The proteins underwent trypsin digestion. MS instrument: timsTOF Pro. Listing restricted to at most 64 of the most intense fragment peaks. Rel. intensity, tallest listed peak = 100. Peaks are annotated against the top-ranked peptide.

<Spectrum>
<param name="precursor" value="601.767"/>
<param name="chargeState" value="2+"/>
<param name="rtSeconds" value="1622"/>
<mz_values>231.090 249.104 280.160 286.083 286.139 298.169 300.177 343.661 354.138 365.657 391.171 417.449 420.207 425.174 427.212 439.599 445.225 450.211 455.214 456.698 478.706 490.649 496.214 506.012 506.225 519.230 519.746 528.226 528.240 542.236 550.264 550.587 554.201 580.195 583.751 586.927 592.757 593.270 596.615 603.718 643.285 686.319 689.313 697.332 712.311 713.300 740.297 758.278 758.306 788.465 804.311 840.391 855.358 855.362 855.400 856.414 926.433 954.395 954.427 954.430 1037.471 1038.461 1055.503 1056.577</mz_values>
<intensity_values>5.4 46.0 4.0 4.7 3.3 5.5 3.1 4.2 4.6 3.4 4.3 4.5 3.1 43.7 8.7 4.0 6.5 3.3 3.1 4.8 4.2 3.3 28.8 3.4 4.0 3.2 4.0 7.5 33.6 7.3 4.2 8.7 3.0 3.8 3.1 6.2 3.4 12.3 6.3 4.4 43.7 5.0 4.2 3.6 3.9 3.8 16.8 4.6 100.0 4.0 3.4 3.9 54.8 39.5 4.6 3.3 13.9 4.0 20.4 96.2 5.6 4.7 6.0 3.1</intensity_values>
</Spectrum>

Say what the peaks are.
y2 = 249.104, b3 = 354.138, b4 = 425.174, y4-H2O = 427.212, y4 = 445.225, b5 = 496.214, b10-H2O²⁺ = 519.230, b10²⁺ = 528.240, y5-H2O = 542.236, p-H2O²⁺ = 592.757, b6 = 643.285, y6-H2O = 689.313, b7-H2O = 740.297, b7 = 758.306, b8 = 855.362, a9 = 926.433, b9 = 954.430, b10-H2O = 1037.471

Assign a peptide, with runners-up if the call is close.
DTHAAFDPVTE 99%

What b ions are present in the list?
b3, b4, b5, b6, b7, b8, b9 and b10.

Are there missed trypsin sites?
Missed cleavages: none.

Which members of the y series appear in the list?
y2 and y4.

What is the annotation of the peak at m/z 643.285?
m/z 643.285: b6, the first 6 residues (DTHAAF), charge 1+.